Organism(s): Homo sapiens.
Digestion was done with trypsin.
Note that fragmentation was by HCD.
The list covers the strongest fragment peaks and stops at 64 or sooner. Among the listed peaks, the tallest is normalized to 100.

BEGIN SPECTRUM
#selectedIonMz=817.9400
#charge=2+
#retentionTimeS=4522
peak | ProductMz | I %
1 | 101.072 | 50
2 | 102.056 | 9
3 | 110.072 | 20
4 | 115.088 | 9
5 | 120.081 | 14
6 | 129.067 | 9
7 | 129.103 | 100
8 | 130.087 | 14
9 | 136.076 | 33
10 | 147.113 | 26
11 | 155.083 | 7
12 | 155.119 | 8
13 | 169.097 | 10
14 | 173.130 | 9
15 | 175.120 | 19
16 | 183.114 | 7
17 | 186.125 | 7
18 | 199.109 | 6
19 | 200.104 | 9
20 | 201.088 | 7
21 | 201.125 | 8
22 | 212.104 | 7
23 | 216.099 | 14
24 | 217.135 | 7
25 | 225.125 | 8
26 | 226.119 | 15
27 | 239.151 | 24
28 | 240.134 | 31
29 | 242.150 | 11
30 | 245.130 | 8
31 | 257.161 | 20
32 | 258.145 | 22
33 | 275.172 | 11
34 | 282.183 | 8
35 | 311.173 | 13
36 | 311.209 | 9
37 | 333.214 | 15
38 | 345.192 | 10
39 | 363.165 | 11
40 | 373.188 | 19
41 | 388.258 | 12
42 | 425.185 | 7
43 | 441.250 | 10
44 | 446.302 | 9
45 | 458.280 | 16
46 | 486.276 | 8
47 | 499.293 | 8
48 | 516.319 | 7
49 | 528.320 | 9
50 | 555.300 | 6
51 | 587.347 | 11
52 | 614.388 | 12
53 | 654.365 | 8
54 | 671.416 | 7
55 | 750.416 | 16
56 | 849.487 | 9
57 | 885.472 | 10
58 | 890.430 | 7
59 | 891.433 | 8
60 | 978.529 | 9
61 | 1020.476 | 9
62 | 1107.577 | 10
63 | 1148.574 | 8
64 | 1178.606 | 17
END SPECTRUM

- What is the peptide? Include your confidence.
  LSQKAEEVYAQLQK
Estimated confidence: 99%
Close rivals: none

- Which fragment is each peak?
  Q immonium (101.072); E immonium (102.056); y_1-H2O (129.103); y_1-NH3 (130.087); Y immonium (136.076); y_1 (147.113); a_2 (173.130); b_2-H2O (183.114); b_2 (201.125); y_2-H2O (257.161); y_2-NH3 (258.145); y_2 (275.172); b_3-H2O (311.173); int. YAQ (363.165); y_3 (388.258); int. AQLQ (441.250); y_4-NH3 (499.293); y_4 (516.319); b_5 (528.320); y_5 (587.347); y_6 (750.416); y_7 (849.487); b_8 (885.472); y_8 (978.529); y_9 (1107.577); y_10 (1178.606)

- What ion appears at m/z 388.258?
  The peak at m/z 388.258 is assigned to y_3, which represents the last 3 residues (LQK), charge 1+.

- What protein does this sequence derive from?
  Coiled-coil and C2 domain-containing protein 1B (CC2D1B, Q5T0F9), residues 612 to 625.